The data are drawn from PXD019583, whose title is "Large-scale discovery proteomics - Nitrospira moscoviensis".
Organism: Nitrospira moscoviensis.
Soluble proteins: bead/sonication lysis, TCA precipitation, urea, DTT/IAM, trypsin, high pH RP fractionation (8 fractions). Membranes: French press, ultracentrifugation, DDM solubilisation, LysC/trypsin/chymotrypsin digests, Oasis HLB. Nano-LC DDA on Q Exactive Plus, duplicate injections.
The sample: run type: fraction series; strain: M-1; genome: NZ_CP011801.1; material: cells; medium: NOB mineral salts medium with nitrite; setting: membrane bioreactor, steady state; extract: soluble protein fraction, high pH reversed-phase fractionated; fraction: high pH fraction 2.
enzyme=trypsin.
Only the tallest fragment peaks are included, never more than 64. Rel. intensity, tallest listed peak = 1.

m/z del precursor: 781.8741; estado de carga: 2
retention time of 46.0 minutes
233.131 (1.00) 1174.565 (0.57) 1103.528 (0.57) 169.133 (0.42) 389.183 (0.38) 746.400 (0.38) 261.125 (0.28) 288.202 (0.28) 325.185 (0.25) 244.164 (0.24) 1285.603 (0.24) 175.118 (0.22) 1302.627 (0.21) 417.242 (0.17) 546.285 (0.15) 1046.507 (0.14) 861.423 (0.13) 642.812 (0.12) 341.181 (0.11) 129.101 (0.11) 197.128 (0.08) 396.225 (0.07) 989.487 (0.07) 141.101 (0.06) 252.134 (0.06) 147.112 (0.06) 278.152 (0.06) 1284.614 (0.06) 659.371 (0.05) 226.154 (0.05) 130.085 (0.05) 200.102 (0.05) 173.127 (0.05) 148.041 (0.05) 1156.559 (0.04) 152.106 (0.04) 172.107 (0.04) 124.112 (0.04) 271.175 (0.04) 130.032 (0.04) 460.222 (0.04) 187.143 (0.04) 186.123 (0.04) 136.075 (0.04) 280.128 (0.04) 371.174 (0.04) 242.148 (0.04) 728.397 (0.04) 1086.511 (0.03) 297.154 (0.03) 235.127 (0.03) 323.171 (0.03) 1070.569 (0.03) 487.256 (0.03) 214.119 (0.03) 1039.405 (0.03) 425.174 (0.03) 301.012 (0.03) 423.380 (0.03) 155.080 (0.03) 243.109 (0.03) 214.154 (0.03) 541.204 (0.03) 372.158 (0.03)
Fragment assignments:
172.107	QA-CO internal
175.118	y1
197.128	b2-CH4SO
200.102	QA internal
214.154	IQ-CO internal
233.131	a2
242.148	IQ internal
243.109	GGQ internal
261.125	b2
271.175	y2-NH3
288.202	y2
325.185	b3-CH4SO
371.174	b3-H2O
372.158	b3-NH3
389.183	b3
396.225	b4-CH4SO
417.242	y3
460.222	b4
546.285	y4
642.812	y12-H2O++
659.371	y5
728.397	y6-H2O
746.400	y6
861.423	y7
989.487	y8
1046.507	y9
1086.511	y10-NH3
1103.528	y10
1156.559	y11-H2O
1174.565	y11
1284.614	y12-H2O
1285.603	y12-NH3
1302.627	y12
Candidates, best first: {"M(ox)IQAGGQDSIEELR": "99%"}
PTMs: oxidation on M1
Molecular formula: C63H107N19O25S
Matched intensity: 75%
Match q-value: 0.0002
Protein's organism: Nitrospira moscoviensis
Precursor neutral mass: 1561.734 Da